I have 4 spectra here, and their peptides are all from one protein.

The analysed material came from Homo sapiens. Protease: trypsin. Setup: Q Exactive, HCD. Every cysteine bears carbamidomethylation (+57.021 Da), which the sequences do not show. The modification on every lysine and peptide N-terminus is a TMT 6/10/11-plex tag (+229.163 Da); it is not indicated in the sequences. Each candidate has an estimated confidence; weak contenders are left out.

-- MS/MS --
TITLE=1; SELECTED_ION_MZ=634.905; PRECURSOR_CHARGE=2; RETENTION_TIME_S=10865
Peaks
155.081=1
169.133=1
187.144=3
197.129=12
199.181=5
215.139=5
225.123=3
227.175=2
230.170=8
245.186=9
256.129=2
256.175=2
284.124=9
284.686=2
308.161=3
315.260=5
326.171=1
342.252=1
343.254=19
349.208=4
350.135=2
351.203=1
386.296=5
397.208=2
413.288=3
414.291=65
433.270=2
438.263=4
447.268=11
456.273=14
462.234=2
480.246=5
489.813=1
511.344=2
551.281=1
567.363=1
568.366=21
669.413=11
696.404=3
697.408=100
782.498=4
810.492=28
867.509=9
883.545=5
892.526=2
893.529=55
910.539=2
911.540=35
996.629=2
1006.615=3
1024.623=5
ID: LAPGELTIIL
Match confidence: firm
Competing matches: none
Annotated peaks: 697.41: b5 | 414.29: b2 | 893.53: b7-H2O | 911.54: b7 | 810.49: b6 | 568.37: b4 | 343.25: b1 | 197.13: internal LT-H2O | 669.41: a5 | 284.12: internal PGE | 245.19: y2 | 230.17: cleaved tag | 315.26: a1 | 883.55: a7 | 386.30: a2 | 1024.62: b8 | 215.14: internal LT | 782.50: a6 | 187.14: internal LT-CO | 1006.62: b8-H2O | 397.21: internal PGEL | 227.18: y2-H2O | 511.34: b3 | 996.63: a8 | 155.08: internal PG

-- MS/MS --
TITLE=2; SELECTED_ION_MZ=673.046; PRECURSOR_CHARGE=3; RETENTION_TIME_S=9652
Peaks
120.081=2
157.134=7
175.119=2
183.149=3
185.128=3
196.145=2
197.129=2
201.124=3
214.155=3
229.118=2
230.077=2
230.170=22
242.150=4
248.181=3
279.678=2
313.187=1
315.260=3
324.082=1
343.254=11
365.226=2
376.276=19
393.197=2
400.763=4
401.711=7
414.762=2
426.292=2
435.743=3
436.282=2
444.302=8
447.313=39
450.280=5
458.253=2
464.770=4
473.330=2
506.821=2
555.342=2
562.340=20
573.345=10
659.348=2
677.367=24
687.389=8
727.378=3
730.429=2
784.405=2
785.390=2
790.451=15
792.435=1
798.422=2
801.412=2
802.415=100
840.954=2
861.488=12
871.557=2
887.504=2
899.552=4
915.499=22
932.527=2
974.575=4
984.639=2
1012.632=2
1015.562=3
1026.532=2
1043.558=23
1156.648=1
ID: ITENDIQIALDDAK
Match confidence: firm
Competing matches: none
Annotated peaks: 802.42: b5 | 447.31: y2 | 677.37: y4 | 1043.56: b7 | 230.17: cleaved tag | 915.50: b6 | 562.34: y3 | 376.28: y1 | 790.45: y5 | 861.49: y6 | 343.25: b1 | 573.35: b3 | 444.30: b2 | 687.39: b4 | 157.13: internal IA-CO | 242.15: internal IQ | 974.58: y7 | 1015.56: a7 | 315.26: a1 | 214.16: internal IQ-CO | 185.13: internal IA | 201.12: internal DI-CO | 784.41: b5-H2O | 229.12: internal DI | 426.29: b2-H2O | 785.39: b5-NH3 | 1026.53: b7-NH3 | 230.08: internal ND | 887.50: a6 | 1156.65: b8 | 313.19: internal QIA

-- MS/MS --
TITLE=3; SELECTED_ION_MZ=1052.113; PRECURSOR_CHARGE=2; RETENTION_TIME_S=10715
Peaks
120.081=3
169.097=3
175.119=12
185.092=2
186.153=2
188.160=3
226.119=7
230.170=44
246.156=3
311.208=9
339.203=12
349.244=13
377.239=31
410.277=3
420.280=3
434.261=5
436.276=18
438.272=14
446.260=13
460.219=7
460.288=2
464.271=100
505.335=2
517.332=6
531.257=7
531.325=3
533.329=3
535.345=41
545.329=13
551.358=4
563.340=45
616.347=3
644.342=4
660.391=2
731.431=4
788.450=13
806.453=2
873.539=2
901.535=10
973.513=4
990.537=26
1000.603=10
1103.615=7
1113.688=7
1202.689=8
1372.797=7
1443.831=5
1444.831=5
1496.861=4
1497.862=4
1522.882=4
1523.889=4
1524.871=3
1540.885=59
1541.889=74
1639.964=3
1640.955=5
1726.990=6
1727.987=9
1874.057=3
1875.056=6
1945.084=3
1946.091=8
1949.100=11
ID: FSVPAGIVIPSFQALTAR
Match confidence: firm
Competing matches: none
Annotated peaks: 464.27: b2 | 1541.89: y15 isotope | 1540.89: y15 | 563.34: b3 | 230.17: cleaved tag | 535.35: a3 | 377.24: b1 | 990.54: y9 | 436.28: a2 | 438.27: internal PAGIV | 446.26: b2-H2O | 788.45: b6 | 349.24: a1 | 545.33: b3-H2O | 339.20: internal PAGI | 175.12: y1 | 901.54: b7 | 1000.60: b8 | 1727.99: y17 isotope | 1202.69: y11 | 531.26: internal PSFQA | 460.22: internal PSFQ | 1103.62: y10 | 1372.80: y13 | 226.12: internal PAG | 1113.69: b9 | 1726.99: y17 | 1444.83: b12 | 1640.96: y16 isotope | 1443.83: y14 | 644.34: internal PSFQAL | 1523.89: y15-H2O isotope | 551.36: internal PAGIVI | 731.43: b5 | 1522.88: y15-H2O | 973.51: y9-NH3 | 1639.96: y16 | 169.10: internal PA | 531.33: y5 | 246.16: y2 | 120.08: Imm-F | 873.54: a7 | 185.09: internal PS | 660.39: b4 | 806.45: y7 | 460.29: y4

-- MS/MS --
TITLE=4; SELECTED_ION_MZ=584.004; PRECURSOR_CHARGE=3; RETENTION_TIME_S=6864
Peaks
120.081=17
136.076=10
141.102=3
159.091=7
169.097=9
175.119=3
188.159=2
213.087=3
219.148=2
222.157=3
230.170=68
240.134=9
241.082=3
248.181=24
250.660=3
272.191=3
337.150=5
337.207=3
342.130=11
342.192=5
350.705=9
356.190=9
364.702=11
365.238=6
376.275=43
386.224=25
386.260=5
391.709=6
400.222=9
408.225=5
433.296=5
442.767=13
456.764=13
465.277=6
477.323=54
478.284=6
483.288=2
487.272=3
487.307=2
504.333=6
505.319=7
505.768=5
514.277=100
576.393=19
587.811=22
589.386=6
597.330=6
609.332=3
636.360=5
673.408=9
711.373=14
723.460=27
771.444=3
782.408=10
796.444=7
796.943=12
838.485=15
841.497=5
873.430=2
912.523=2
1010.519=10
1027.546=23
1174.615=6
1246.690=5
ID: NRNNALDFVTK
Match confidence: firm
Competing matches: none
Annotated peaks: 514.28: b7²⁺ | 230.17: cleaved tag | 477.32: y2 | 376.28: y1 | 723.46: y4 | 1027.55: b7 | 587.81: b8²⁺ | 576.39: y3 | 120.08: Imm-F | 838.49: y5 | 711.37: b4-NH3 | 456.76: b6²⁺ | 364.70: b4²⁺ | 1010.52: b7-NH3 | 782.41: b5-NH3 | 356.19: b4-NH3²⁺ | 400.22: b5²⁺ | 597.33: b3-NH3 | 391.71: b5-NH3²⁺ | 1174.62: b8 | 505.77: b7-NH3²⁺ | 250.66: b2²⁺ | 483.29: b2-NH3 | 912.52: b6

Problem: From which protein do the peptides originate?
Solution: Apolipoprotein B-100 (APOB, P04114).